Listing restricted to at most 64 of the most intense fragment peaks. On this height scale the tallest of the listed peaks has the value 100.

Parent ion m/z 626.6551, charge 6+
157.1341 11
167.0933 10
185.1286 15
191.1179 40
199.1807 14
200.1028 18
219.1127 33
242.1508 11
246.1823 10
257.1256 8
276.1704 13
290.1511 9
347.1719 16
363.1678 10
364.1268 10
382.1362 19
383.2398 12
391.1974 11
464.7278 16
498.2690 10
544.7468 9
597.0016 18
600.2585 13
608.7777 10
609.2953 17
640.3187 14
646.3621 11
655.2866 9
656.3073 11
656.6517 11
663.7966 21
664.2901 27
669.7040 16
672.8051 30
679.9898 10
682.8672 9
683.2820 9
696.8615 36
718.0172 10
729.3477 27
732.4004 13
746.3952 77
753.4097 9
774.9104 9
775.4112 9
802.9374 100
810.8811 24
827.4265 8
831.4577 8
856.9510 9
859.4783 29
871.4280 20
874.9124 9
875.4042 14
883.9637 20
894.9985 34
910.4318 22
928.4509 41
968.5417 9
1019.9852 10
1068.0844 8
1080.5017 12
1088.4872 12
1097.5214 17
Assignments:
246.1823,y2 +VK
383.2398,y3 +H
498.2690,y4 +D
928.4509,y7 +PFE[+57.0215]
464.7278,y7^2+
1088.4872,y8 +C[+57.0215]
544.7468,y8^2+
608.7777,y9^2+ +Q
672.8051,y10^2+ +Q
729.3477,y11^2+ +L
810.8811,y12^2+ +Y
874.9124,y13^2+ +Q
910.4318,y14^2+ +A
656.3073,y15^3+ +F
679.9898,y16^3+ +A
276.1704,b2 +FK
391.1974,b3 +D
1080.5017,b9
640.3187,b11^2+ +KA
696.8615,b12^2+ +L
746.3952,b13^2+ +V
802.9374,b14^2+ +L
859.4783,b15^2+ +I
894.9985,b16^2+ +A
597.0016,b16^3+
968.5417,b17^2+ +F
669.7040,b18^3+ +A
1068.0844,b19^2+ +Q
600.2585,y9-NH3^2+
663.7966,y10-H2O^2+
664.2901,y10-NH3^2+
157.1341,internal AL-CO
185.1286,internal AL
191.1179,internal AF-CO
200.1028,internal AQ
219.1127,internal AF
242.1508,internal LQ
257.1256,internal QQ
290.1511,internal AFA
347.1719,internal FAQ
363.1678,internal AQY
683.2820,internal PFE[+57.0215]DH
Top candidate: FKDLGEENFKALVLIAFAQYLQQC[+57.0215]PFE[+57.0215]DHVK
Confidence: 0.65
Runners-up: anything else 0.35
Measured neutral mass: 3753.887 Da

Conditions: Sample details: material: plasma. Enzyme: trypsin. Ion dissociation was performed by HCD.